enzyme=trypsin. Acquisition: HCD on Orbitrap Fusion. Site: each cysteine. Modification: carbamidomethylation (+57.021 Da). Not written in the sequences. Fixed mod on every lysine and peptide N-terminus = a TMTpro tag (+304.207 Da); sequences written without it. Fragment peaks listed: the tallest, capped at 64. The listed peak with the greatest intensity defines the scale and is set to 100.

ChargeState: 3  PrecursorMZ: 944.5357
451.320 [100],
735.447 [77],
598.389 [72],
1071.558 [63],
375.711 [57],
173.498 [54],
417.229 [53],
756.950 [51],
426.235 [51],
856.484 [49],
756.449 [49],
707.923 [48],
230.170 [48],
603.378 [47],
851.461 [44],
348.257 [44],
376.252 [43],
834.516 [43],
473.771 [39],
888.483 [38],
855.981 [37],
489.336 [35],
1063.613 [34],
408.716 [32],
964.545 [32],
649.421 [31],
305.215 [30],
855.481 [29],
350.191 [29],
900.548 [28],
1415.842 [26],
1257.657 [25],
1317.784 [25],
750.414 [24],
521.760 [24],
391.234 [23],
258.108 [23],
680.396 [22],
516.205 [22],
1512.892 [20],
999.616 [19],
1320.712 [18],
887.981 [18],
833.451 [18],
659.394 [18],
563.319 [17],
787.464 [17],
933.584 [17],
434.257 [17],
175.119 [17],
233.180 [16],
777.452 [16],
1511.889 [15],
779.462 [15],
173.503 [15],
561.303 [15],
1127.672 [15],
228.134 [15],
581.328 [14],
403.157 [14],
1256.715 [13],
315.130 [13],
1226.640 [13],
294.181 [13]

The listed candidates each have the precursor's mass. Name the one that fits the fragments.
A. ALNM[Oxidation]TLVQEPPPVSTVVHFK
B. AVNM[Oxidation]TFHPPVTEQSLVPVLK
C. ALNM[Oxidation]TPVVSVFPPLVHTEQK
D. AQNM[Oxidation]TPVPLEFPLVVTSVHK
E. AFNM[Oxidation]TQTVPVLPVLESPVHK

The answer is A. b and y ions with a match: 18 for A, 2 for B, 7 for C, 2 for D and 2 for E.

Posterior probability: 0.99
Annotation: 451.32 -> y1+ | 598.39 -> y2+ | 735.45 -> y3+ | 834.52 -> y4+ | 933.58 -> y5+ | 1317.78 -> y9+ | 659.39 -> y9++ | 707.92 -> y10++ | 1511.89 -> y11+ | 756.45 -> y11++ | 376.25 -> b1+ | 489.34 -> b2+ | 603.38 -> b3+ | 750.41 -> b4+ | 851.46 -> b5+ | 964.55 -> b6+ | 1063.61 -> b7+ | 1320.71 -> b9+ | 787.46 -> b5-CH4SO+ | 833.45 -> b5-H2O+ | 900.55 -> b6-CH4SO+ | 999.62 -> b7-CH4SO+ | 1127.67 -> b8-CH4SO+ | 1256.72 -> b9-CH4SO+ | 348.26 -> a1+ | 228.13 -> int. LN | 258.11 -> int. QE | 294.18 -> int. PPV | 391.23 -> int. PPPV | 581.33 -> int. PPVSTV | 305.22 -> intact tag | 756.95 -> y11++ isotope | 1512.89 -> y11+ isotope